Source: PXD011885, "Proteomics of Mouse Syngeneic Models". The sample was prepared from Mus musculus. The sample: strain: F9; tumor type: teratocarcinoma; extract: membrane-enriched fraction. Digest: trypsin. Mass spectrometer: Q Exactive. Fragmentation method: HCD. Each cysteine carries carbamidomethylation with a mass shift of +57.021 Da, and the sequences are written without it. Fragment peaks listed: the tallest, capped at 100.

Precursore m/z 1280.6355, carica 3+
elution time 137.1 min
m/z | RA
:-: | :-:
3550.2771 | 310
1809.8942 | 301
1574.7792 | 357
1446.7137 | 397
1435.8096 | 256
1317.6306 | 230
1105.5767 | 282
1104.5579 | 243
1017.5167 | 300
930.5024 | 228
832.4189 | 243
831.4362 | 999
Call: IGTVSQEPVLFSCSVAENIAYGADNLSSVTAQQVER
How sure: 0.60
Peak assignments:
ion	m/z
y7	831.4362
y8	930.5024
y9	1017.5167
y10	1104.5579
y13	1446.7137
y15	1574.7792